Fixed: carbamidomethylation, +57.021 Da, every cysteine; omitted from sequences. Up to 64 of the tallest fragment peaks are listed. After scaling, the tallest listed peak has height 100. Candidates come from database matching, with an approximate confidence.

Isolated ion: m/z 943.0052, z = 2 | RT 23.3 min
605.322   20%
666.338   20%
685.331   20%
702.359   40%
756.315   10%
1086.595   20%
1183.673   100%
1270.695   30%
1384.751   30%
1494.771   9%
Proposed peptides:
1) SVGIGSNSPSPLALTAATGGK	highly likely
Molecular formula: C80H137N23O29 | Mass error: +0.3 ppm | Share of listed intensity explained: 67% | Cleavages seen: 5 of 20 | Precursor neutral mass: 1883.996 Da
Matched peaks:
605.322   20% y7
666.338   20% n/a
685.331   20% n/a
702.359   40% n/a
756.315   10% n/a
1086.595   20% y12
1183.673   100% y13
1270.695   30% y14
1384.751   30% y15
1494.771   9% n/a

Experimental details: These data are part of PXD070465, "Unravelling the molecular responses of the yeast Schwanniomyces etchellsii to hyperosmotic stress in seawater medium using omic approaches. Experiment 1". Conditions of this sample: organism: Schwanniomyces etchellsii; strain: CECT 11406; material: yeast cells. Protease for the digest: trypsin. Note that the instrument was TripleTOF 6600+.